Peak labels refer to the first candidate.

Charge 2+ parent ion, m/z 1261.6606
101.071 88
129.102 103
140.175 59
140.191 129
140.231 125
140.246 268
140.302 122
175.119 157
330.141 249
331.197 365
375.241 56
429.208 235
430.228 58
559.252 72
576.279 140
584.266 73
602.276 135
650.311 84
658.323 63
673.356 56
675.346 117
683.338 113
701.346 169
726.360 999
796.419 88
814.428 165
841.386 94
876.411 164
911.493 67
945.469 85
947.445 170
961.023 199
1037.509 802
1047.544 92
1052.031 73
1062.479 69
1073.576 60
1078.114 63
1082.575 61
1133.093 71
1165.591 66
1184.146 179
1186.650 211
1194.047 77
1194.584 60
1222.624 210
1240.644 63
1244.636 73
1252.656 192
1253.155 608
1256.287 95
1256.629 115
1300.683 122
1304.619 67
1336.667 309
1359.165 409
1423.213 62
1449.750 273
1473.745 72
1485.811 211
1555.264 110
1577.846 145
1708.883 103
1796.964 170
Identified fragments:
726.36 y6
1037.51 y9
1253.16 parent-NH3(2+)
1336.67 y12
1449.75 y13
1485.81 b15
1186.65 b12
1222.62 y11
961.02 y17(2+)
1252.66 parent-H2O(2+)
1796.96 b18
701.35 b8
814.43 b9
175.12 y1
1577.85 y14
602.28 b7
1300.68 b13
683.34 b8-H2O
1708.88 y15
841.39 y7
796.42 b9-H2O
945.47 b10
584.27 b7-H2O
1133.09 y21(2+)
911.49 y16(2+)
1165.59 y10
1082.58 y20(2+)
1073.58 b11
430.23 b5
Proposed peptides: {"SGLTAGDVLMKLNGKPVDGMYSIR": "99%"}
Formula: C109H184N30O34S2; Mass error: +1.3 ppm; Matched intensity: 58%; Bonds covered: 15 of 23
Probably co-isolated: SNQVFVYTKPGMDITPTVMKELNKDAPEGFDPSK/3 at m/z 1261.96, with b3 330.14, y3 331.20, b4 429.21, b5 576.28, y6 650.31, b6 675.35, y8 876.41, y9 947.45, y10 1062.48, y12 1304.62

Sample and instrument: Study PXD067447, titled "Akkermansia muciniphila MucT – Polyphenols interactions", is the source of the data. This sample is of Akkermansia muciniphila ATCC BAA-835 origin. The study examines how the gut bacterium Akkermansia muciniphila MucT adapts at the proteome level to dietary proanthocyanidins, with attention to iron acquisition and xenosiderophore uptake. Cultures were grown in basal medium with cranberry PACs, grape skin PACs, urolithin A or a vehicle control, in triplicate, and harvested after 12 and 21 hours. The sample: strain: MucT (ATCC BAA-835); material: cells; medium: basal medium; treatment: vehicle control; time: 12 h. For digestion, trypsin was used. MS instrument: Orbitrap Exploris 480 | fragmentation: HCD.